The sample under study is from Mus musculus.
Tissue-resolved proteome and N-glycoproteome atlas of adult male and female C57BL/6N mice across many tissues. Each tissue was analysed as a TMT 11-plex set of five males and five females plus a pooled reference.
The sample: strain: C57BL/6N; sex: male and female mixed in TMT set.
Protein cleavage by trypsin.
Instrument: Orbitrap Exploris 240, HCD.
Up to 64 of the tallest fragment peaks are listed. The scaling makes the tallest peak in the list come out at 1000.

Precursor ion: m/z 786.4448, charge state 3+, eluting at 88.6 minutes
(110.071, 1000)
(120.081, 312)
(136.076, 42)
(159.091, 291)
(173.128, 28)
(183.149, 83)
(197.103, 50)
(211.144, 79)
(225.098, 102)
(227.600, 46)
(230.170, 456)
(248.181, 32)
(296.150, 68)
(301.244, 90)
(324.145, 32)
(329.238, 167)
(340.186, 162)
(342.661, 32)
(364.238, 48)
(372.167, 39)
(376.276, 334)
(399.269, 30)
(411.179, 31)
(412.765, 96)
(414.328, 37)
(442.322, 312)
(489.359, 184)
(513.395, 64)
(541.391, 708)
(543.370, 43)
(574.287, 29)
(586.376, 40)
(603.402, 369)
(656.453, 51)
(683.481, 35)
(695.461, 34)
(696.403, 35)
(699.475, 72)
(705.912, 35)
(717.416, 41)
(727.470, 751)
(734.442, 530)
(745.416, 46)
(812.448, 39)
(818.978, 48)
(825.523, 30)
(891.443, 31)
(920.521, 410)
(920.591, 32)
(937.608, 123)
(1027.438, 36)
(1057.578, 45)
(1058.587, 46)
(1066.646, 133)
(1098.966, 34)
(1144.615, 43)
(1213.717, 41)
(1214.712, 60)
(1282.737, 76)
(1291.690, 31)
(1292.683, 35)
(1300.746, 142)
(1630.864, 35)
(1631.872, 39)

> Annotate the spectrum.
{"110.071": "imm H", "120.081": "imm F", "159.091": "imm W", "183.149": "internal PL-28", "197.103": "internal SH-28", "211.144": "internal PL", "225.098": "internal SH", "230.170": "intact tag", "296.150": "internal HW-28", "301.244": "a1", "324.145": "internal HW", "329.238": "b1", "340.186": "internal PLE", "372.167": "internal FSH", "376.276": "y1", "411.179": "internal SHW", "414.328": "a2", "442.322": "b2", "489.359": "y2", "513.395": "a3", "541.391": "b3", "574.287": "internal PLEFS", "586.376": "y3-17", "603.402": "y3", "699.475": "a4", "717.416": "y4-17", "727.470": "b4", "734.442": "y4", "812.448": "b11^2+", "920.521": "y5", "937.608": "b6", "1057.578": "y6", "1058.587": "y6 iso1", "1066.646": "b7", "1144.615": "y7", "1213.717": "b8", "1214.712": "b8 iso1", "1282.737": "b9-18", "1291.690": "y8", "1292.683": "y8 iso1", "1300.746": "b9", "1630.864": "y11", "1631.872": "y11 iso1"}

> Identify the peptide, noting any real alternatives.
[TMT6plex]-VLVWPLEFSHWMNLK[TMT6plex]
Certainty: high, 99%

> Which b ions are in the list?
b1, b2, b3, b4, b6, b7, b8, b9 and b11.

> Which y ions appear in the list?
y1, y2, y3, y4, y5, y6, y7, y8 and y11.

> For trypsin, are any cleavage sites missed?
No site was missed.